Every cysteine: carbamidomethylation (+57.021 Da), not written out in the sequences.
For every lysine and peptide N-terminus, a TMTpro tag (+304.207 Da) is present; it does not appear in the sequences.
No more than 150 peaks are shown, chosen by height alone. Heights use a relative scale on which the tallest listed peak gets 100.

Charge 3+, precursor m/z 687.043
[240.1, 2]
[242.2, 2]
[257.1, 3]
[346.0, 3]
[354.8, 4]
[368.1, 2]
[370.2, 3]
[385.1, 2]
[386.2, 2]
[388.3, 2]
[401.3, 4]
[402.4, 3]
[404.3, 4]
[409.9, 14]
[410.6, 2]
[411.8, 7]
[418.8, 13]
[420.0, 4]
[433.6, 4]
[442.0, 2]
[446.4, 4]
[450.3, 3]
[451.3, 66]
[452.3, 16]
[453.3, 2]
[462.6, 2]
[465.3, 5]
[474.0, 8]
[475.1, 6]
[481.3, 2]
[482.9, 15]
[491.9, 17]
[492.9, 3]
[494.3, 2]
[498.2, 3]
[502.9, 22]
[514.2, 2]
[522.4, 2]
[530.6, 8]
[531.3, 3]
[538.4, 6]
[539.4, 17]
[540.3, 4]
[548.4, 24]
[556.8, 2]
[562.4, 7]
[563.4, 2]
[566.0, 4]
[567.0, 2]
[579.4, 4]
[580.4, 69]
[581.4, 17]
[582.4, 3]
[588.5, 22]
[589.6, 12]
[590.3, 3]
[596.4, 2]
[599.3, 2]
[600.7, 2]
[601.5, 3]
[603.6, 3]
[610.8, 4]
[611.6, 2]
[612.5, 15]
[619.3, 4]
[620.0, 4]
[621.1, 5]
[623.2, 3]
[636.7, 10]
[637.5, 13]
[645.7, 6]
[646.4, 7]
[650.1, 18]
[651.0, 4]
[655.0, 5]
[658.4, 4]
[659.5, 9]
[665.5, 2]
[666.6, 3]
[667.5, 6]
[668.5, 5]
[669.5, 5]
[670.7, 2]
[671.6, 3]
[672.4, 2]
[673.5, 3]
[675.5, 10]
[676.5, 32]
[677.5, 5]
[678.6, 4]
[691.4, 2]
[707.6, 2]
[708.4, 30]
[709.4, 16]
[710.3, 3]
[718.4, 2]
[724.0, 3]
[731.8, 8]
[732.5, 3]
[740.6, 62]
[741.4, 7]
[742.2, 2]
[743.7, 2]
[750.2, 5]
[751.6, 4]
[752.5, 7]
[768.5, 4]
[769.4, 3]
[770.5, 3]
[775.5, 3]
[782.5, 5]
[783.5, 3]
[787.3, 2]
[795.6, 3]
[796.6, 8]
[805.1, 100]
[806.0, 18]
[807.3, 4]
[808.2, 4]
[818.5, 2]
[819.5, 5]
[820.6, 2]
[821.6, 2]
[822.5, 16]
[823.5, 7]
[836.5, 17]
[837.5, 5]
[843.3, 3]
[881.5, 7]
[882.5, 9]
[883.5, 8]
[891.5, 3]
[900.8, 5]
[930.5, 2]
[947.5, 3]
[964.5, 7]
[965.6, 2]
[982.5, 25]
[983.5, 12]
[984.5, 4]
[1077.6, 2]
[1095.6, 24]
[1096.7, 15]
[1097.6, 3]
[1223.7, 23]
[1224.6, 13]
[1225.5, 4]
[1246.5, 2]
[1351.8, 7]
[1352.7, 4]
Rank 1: FEQLCLQQQEK (confident, 99%)
Modified residues: only the fixed ones; Theoretical neutral mass: 2058.1065 Da; Backbone bonds with an ion: 7 of 10; Observed mass: 2058.107 Da; Order not shown by the fragments: F1-L4
Interpreted peaks:
- 451.3: y1+
- 580.4: y2+
- 708.4: y3+
- 836.5: y4+
- 418.8: y4++
- 619.3: y7++
- 822.5: b4+
- 982.5: b5+
- 491.9: b5++
- 1095.6: b6+
- 548.4: b6++
- 1223.7: b7+
- 612.5: b7++
- 1351.8: b8+
- 676.5: b8++
- 740.6: b9++
- 805.1: b10++
- 562.4: y2-H2O+
- 530.6: y6-H2O++
- 482.9: y5++ or b5-H2O++
- 539.4: y6++ or b6-H2O++
- 823.5: b4+ iso1
- 837.5: y4+ iso1
- 983.5: b5+ iso1
- 1096.7: b6+ iso1
- 1224.6: b7+ iso1
- 1352.7: b8+ iso1

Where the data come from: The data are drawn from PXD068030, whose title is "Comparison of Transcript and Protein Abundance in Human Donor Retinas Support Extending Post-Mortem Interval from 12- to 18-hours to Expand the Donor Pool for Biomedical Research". Species: Homo sapiens. Cleavage enzyme: trypsin. Measured on Orbitrap Eclipse (CID). Low-resolution MS/MS; allow 0.5 m/z on fragment masses.